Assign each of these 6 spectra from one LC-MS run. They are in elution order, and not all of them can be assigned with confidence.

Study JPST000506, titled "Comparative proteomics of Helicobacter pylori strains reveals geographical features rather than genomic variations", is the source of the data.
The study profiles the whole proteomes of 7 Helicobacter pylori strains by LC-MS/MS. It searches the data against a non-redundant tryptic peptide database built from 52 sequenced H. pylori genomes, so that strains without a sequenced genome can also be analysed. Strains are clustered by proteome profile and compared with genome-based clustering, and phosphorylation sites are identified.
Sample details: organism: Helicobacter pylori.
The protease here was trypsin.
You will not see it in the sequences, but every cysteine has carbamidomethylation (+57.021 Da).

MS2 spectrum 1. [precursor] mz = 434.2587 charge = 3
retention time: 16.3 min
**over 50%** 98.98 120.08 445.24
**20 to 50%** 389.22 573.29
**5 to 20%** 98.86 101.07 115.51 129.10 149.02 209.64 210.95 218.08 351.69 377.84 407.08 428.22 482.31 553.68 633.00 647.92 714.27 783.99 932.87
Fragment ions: y5+ at 445.24, y7+ at 573.29, b3+ at 389.22, y1-H2O+ at 129.10, y5-NH3+ at 428.22, a1+ at 101.07, F immonium at 120.08
Assignment: QLFLIIGAPGSGK (confidence 90%)

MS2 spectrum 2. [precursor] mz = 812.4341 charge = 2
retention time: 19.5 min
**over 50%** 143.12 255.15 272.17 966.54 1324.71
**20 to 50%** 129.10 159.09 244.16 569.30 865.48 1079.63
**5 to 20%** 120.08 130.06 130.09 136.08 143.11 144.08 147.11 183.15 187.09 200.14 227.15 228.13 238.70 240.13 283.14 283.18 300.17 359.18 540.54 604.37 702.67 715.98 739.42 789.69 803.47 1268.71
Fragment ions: y1+ at 147.11, y5+ at 604.37, y7+ at 865.48, y8+ at 966.54, y9+ at 1079.63, y12+ at 1324.71, b2+ at 300.17, y1-H2O+ at 129.10, y1-NH3+ at 130.09, a2+ at 272.17, internal LGG at 228.13, internal LGGM at 359.18, F immonium at 120.08, W immonium at 159.09
Assignment: WLGGMLTNFSTIRK (confidence 90%)

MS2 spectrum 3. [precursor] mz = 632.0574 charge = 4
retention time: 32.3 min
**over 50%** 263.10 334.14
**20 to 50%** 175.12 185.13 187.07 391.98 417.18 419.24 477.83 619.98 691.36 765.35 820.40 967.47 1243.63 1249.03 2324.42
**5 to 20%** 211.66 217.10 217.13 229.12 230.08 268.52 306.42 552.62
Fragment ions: y1+ at 175.12, y5+ at 691.36, y6+ at 820.40, y7+ at 967.47, y9+ at 1243.63, b2+ at 185.13, internal FDA at 334.14
Assignment: ALFDALPCEHQYLFEDCLKR (confidence 90%)

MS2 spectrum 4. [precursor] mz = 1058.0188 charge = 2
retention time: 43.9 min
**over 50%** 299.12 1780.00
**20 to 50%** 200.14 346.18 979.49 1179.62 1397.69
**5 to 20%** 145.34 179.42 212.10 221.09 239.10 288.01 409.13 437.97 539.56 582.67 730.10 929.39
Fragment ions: y4+ at 346.18, y10+ at 979.49, y12+ at 1179.62, y14+ at 1397.69, a2+ at 200.14
Assignment: NLFGTGQSMSLYANIATGGGR (confidence 60%)

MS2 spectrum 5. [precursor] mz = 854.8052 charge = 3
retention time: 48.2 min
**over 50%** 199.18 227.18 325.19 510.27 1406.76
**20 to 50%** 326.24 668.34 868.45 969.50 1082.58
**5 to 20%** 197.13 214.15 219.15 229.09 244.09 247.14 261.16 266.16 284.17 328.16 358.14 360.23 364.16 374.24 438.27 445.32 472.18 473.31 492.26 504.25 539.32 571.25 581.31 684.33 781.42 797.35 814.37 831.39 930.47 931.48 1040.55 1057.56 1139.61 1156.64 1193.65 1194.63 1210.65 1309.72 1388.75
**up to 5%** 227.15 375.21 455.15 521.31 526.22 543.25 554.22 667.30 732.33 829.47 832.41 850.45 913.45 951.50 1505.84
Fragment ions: y2+ at 284.17, y4+ at 510.27, y5+ at 581.31, y6+ at 668.34, y7+ at 781.42, y8+ at 868.45, y9+ at 969.50, y10+ at 1082.58, y11+ at 1210.65, y12+ at 1309.72, y13+ at 1406.76, y14+ at 1505.84, b2+ at 227.18, b3+ at 326.24, b4+ at 473.31, b9+ at 1057.56, b10+ at 1156.64, y2-H2O+ at 266.16, y4-H2O+ at 492.26, y8-H2O+ at 850.45, y9-H2O+ at 951.50, y13-H2O+ at 1388.75, b9-NH3+ at 1040.55, b10-NH3+ at 1139.61, a2+ at 199.18, a4+ at 445.32, internal VP at 197.13, internal VF-CO at 219.15, internal NN at 229.09, internal NE at 244.09, internal VF at 247.14, internal FL at 261.16, internal PVQ at 325.19, internal NNV at 328.16, internal NEN at 358.14, internal IVF at 360.23, internal PEH at 364.16, internal FLN at 375.21, internal PVQL at 438.27, internal NENN at 472.18, internal FLNE at 504.25, internal PVQLT at 539.32
Assignment: LIVFLNENNVPVQLTSISAPEHK (confidence 99%)

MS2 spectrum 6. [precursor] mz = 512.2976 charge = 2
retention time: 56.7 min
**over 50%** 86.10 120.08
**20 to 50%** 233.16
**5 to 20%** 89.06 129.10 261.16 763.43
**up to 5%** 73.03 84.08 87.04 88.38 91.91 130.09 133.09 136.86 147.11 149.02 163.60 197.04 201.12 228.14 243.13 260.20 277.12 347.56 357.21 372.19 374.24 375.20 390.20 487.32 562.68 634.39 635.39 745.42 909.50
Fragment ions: y1+ at 147.11, y2+ at 260.20, y3+ at 374.24, y4+ at 487.32, y5+ at 634.39, y6+ at 763.43, b2+ at 261.16, b3+ at 390.20, y1-H2O+ at 129.10, y1-NH3+ at 130.09, y3-NH3+ at 357.21, y6-H2O+ at 745.42, b3-H2O+ at 372.19, a2+ at 233.16, internal LN at 228.14, internal LE at 243.13, internal EF at 277.12, internal FLN at 375.20, K-NH3 immonium at 84.08, L/I immonium at 86.10, F immonium at 120.08, y5+ iso1 at 635.39
Assignment: FLEFLNLK (confidence 99%)